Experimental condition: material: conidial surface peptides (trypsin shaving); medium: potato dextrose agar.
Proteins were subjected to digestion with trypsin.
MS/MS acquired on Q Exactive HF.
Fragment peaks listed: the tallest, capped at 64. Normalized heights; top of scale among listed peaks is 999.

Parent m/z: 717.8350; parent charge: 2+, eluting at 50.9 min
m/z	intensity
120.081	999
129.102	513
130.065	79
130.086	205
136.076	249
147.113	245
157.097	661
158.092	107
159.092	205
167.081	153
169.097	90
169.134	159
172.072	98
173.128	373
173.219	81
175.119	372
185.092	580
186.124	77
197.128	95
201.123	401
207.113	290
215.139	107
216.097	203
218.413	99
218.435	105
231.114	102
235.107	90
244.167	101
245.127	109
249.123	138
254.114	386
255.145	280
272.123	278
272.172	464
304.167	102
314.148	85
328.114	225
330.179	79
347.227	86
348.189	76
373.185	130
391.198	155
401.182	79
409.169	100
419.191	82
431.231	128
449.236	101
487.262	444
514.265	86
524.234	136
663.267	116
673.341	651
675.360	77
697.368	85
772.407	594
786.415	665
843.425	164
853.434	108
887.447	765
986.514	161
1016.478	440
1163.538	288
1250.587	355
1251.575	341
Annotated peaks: 120.081: F immonium | 887.447: y(7) | 157.097: a(2) | 673.341: y(5) | 772.407: y(6) | 185.092: b(2) | 272.172: y(2) | 487.262: y(4) | 1016.478: y(8) | 254.114: b(3)-H2O | 175.119: y(1) | 1250.587: y(10) | 207.113: int(SF-CO) | 1163.538: y(9) | 255.145: y(2)-NH3 | 272.123: b(3) | 159.092: W immonium | 216.097: int(SQ) | 391.198: a(4) | 167.081: b(2)-H2O | 373.185: int(VWS) | 663.267: b(6) | 158.092: y(1)-NH3 | 235.107: int(SF) | 419.191: b(4) | 401.182: b(4)-H2O
First choice: SPSFEDVWSQPR [secure]
Formula: C64H91N17O21
Calculated monoisotopic mass: 1433.6575 Da
Matched intensity: 60%
Cleavages seen: 9 of 11
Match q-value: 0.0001
Source protein: Catalase (NFIA_003430, A1DJU9)
Neutral mass: 1433.655 Da
Specificity: one end was not made by the enzyme
Order not fixed by the main ion series: S1-P2, S9-Q10